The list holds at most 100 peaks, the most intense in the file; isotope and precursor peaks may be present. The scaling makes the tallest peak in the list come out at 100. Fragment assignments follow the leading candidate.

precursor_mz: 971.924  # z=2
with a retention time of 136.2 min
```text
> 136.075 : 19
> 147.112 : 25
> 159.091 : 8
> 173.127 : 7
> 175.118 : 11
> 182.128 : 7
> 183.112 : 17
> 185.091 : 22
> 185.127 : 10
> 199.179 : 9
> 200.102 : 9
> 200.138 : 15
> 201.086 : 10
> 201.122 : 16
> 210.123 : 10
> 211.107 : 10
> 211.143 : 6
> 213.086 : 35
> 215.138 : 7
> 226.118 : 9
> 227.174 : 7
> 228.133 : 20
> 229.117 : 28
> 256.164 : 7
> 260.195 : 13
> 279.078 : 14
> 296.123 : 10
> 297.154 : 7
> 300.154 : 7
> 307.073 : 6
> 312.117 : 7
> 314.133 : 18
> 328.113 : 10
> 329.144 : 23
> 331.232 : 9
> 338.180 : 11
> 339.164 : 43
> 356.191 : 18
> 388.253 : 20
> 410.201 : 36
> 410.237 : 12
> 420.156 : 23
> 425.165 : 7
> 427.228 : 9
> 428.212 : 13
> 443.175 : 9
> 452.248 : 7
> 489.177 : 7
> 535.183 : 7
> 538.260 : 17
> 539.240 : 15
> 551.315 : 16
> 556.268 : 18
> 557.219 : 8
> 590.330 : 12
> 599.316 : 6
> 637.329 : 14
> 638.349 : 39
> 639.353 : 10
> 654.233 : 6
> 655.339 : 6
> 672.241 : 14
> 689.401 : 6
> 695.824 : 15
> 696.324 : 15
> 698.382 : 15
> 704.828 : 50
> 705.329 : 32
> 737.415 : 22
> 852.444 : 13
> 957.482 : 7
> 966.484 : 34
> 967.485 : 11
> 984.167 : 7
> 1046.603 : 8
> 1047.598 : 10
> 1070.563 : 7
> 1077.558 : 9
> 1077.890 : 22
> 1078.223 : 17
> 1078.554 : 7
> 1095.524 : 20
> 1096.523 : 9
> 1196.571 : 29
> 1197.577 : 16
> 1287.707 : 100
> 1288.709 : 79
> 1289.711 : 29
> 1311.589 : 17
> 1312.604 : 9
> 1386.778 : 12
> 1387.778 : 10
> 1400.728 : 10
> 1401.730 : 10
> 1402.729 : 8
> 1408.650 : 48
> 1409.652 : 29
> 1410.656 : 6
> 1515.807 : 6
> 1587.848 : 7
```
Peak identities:
704.828,y13 2+
1408.650,y13
638.349,y6
966.484,y9
705.329,y13 2+ 13C
1409.652,y13 13C
1196.571,y11
147.112,y1
329.144,NDV internal
420.156,b3
737.415,y7
1095.524,y10
388.253,y4
136.075,Y immonium
314.133,PDT internal
1311.589,y12
551.315,y5
1197.577,y11 13C
695.824,y13-H2O 2+
696.324,y13-H2O 2+ 13C
279.078,a2
672.241,PDTEND internal
852.444,y8
260.195,y2
967.485,y9 13C
296.123,PDT-H2O internal
328.113,DPD internal
639.353,y6 13C
1096.523,y10 13C
443.175,PDTE internal
331.232,y3
557.219,PDTEN internal
535.183,b4
307.073,b2
1410.656,y13 13C2
Ranking:
- C[+39.9949]YLDPDTENDVSYGALK	75%
Measured neutral mass: 1941.833 Da

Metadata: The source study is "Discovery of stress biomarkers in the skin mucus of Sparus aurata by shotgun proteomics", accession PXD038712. Sample from Sparus aurata. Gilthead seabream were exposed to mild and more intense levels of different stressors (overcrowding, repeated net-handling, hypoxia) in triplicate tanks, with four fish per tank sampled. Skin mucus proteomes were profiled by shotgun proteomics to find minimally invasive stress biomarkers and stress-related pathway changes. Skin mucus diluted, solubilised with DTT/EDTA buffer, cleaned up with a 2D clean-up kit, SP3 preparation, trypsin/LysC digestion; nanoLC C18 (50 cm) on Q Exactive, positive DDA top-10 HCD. Conditions of this sample: material: skin mucus; treatment: hypoxia. Proteins were proteolysed with trypsin. MS/MS acquired on Q Exactive.